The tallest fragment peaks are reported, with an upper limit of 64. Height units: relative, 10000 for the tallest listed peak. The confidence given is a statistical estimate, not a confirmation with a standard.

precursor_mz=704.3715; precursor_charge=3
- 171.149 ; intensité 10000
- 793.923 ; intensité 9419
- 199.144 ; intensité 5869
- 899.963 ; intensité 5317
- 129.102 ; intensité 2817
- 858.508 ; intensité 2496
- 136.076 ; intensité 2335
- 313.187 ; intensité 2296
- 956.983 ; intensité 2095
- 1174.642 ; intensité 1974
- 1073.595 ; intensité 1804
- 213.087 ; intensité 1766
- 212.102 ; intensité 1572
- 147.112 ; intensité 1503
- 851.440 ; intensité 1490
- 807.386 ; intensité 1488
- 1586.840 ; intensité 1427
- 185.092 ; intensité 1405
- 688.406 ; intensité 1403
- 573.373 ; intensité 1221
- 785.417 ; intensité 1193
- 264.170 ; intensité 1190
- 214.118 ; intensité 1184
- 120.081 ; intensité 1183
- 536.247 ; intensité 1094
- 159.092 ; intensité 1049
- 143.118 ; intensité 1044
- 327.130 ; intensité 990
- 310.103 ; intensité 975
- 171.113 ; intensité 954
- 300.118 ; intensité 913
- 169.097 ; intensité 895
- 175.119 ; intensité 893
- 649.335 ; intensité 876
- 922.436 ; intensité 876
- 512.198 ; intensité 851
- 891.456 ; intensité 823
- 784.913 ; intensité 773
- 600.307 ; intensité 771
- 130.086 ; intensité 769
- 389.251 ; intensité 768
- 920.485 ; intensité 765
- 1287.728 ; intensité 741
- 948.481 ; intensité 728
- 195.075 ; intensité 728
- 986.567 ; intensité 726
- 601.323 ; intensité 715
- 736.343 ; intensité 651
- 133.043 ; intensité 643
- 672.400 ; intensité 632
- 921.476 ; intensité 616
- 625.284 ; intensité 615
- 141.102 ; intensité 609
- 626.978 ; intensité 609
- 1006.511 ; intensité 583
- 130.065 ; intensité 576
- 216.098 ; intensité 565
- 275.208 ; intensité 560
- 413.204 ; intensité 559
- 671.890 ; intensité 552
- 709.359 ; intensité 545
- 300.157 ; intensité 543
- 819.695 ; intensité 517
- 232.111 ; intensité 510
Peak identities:
147.112 y1+
275.208 y2+
389.251 y3+
573.373 y5+
688.406 y6+
858.508 y8+
986.567 y9+
1073.595 y10+
1174.642 y11+
1287.728 y12+
1586.840 y15+
793.923 y15++
851.440 y16++
899.963 y17++
956.983 y18++
1006.511 y19++
199.144 b2+
313.187 b3+
709.359 b7+
129.102 y1-H2O+
130.086 y1-NH3+
784.913 y15-H2O++
785.417 y15-NH3++
891.456 y17-NH3++
948.481 y18-NH3++
171.149 a2+
143.118 GL-CO internal
171.113 GL internal
185.092 PS internal
212.102 NP internal
213.087 PD internal
214.118 VN internal
216.098 SQ internal
300.118 DPS internal
300.157 LDA internal
327.130 NPD internal
413.204 PSDL internal
512.198 PDPSD internal
625.284 PDPSDL internal
Shortlist: {"VVNPDPSDLTSQGLDALNKK": "99%"}
Modifications: none | Elemental formula: C90H151N25O33 | Monoisotopic mass: 2110.0906 Da | Error: +1.0 ppm | Share of listed intensity explained: 77% | Bonds covered: 16 of 19 | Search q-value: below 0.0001 | Order taken from the database: P6-S7, G13-L14, A16-L17

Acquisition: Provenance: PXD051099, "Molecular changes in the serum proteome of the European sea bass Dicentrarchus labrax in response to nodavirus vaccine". The sample comes from Dicentrarchus labrax. Sample details: material: blood serum. The peptides result from digestion with trypsin. Note that the instrument was Orbitrap Exploris 480.